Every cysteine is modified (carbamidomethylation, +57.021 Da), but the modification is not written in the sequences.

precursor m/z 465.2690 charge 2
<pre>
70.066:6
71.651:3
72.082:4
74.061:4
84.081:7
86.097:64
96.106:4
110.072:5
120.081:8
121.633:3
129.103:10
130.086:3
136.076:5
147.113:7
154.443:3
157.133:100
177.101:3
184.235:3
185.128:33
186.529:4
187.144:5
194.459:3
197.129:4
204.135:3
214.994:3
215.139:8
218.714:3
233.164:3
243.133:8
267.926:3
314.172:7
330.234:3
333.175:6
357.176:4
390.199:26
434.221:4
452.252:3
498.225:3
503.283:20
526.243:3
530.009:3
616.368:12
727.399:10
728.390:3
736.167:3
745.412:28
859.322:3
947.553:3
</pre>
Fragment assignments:
147.113 y(1)
333.175 y(3)
390.199 y(4)
503.283 y(5)
616.368 y(6)
745.412 y(7)
185.128 b(2)
314.172 b(3)
129.103 y(1)-H2O
130.086 y(1)-NH3
727.399 y(7)-H2O
728.390 y(7)-NH3
157.133 a(2)
215.139 internal IE-CO
243.133 internal IE
357.176 internal LGGE
84.081 imm K-NH3
86.097 imm L/I
Best hit: AIEILGGEK
Assignment confidence: very high, 99%
Competing matches: none found
PTMs: none
Molecular formula: C41H72N10O14
Precursor mass error: +0.5 ppm
Explained intensity: 76%
Backbone bonds with an ion: 6 of 8
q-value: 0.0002
Taxon: Aspergillus brasiliensis
Neutral mass: 928.523 Da

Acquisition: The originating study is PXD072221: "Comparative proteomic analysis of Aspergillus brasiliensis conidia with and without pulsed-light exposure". The sample was prepared from Aspergillus brasiliensis CBS 101740. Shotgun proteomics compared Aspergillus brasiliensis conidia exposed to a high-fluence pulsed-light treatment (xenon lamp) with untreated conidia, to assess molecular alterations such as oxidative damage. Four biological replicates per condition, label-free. Sample conditions: strain: CBS 101740; material: conidia; treatment: pulsed light; dose: 1.24 J/cm2. Proteins were subjected to digestion with trypsin. Which instrument? Q Exactive HF.